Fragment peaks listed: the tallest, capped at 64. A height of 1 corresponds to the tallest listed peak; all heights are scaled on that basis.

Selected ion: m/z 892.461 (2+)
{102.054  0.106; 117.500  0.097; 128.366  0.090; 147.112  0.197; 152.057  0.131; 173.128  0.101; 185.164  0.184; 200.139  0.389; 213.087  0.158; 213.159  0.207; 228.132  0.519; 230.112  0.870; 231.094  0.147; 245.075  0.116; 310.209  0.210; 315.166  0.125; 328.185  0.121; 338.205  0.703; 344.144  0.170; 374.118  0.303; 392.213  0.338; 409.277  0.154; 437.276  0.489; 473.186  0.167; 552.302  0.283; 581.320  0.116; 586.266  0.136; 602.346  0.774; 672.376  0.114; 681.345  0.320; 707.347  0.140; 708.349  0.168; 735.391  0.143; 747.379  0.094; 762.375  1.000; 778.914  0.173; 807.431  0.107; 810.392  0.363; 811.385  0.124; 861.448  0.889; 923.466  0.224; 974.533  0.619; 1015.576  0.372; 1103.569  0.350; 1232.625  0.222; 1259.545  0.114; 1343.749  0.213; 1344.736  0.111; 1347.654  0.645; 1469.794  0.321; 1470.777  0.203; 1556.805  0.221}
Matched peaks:
- 102.054: imm(E)
- 147.112: y1
- 185.164: internal-IV-CO
- 213.159: internal-IV
- 245.075: internal-DE
- 310.209: a3
- 328.185: internal-IVD
- 338.205: b3
- 344.144: internal-VDE
- 374.118: internal-DEE
- 392.213: y4
- 409.277: a4
- 437.276: b4
- 473.186: internal-VDEE
- 552.302: b5
- 602.346: y6
- 681.345: b6
- 762.375: y7
- 810.392: b7
- 861.448: y8
- 923.466: b8
- 974.533: y9
- 1103.569: y10
- 1232.625: y11
- 1347.654: y12
Assignment: (-17.03)-QIIVDEEIVC(+57.02)PISGTK - 0.99
Mods: cyclisation to pyroglutamate on the N-terminus and carbamidomethylation on C10 | Monoisotopic mass: 1782.9074 Da | Intensity explained: 62% | Bonds covered: 10 of 15

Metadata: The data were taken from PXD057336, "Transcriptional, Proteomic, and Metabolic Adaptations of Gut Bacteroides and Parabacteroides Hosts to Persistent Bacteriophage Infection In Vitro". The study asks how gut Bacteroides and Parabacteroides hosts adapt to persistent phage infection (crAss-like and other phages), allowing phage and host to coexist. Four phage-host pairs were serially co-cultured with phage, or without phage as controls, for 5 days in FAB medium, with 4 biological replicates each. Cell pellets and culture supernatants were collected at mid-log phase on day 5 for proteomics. Protease used: trypsin. Instrument and fragmentation method: Orbitrap Exploris 480, HCD.